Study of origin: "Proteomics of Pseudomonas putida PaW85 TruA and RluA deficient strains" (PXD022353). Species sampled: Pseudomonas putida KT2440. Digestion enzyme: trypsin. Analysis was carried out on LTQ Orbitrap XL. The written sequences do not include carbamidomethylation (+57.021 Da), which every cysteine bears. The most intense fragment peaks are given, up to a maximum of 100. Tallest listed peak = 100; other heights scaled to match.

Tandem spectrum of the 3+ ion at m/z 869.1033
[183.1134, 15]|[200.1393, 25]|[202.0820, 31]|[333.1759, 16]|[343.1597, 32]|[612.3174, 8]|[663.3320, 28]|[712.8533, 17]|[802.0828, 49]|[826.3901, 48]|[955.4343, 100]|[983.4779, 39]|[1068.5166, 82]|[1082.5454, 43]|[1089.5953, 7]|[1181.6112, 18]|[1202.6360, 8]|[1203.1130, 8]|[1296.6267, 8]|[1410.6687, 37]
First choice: SNPNKDVIDVLNDLIEYSKDGEK - 99%
PTMs: none
Formula: C112H181N29O42
Calculated mass: 2604.2919 Da
Precursor mass error: -1.5 ppm
Matched intensity: 89%
Cleavages seen: 11 of 22
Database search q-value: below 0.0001
Source protein: DUF2383 domain-containing protein (PP_0797, Q88PQ1)
Protein positions: 23-45
Species: Pseudomonas putida
Peak identities: 202.0820 [b2], 333.1759 [y3], 343.1597 [int LND], 663.3320 [y6], 712.8533 [b13^2], 802.0828 [y21^3], 826.3901 [y7], 955.4343 [y8], 983.4779 [b9], 1068.5166 [y9], 1082.5454 [b10], 1181.6112 [y10], 1296.6267 [y11], 1410.6687 [y12]